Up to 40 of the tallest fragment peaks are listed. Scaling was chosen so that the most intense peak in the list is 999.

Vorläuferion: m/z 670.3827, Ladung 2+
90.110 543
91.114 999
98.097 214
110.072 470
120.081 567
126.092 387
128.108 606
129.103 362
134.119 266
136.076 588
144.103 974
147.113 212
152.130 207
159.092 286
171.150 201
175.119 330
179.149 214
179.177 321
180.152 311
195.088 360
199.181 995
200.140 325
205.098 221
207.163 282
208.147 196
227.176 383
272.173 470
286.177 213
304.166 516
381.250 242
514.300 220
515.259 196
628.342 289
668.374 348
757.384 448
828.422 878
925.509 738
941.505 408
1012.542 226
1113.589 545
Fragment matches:
175.119 y(1)
272.173 y(2)
515.259 y(4)
628.342 y(5)
757.384 y(6)
828.422 y(7)
941.505 y(8)
1012.542 y(9)
1113.589 y(10)
227.176 b(2)
381.250 b(4)-18
199.181 a(2)
286.177 int. LTA
Putative peptide: LLTALAELNEPR
Probability: 0.99
Modified residues: none | Share of listed intensity explained: 34% | Bond coverage: 9 of 11 | Cleavage: one end was not made by the enzyme

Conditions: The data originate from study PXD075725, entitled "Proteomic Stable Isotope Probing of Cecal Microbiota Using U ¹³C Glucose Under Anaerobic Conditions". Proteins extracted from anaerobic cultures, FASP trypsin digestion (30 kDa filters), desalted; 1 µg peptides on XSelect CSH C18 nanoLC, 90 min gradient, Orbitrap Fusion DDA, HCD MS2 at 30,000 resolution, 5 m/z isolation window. Sample conditions: organism: mouse cecal microbiota; treatment: 100% U-13C glucose labelling; medium: deoxygenated M9 medium with 0.3 g/L sodium thioglycolate; setting: anaerobic incubation. The peptides come from proteins digested with trypsin. The instrument in this experiment was Orbitrap Fusion Lumos; ions were fragmented by HCD.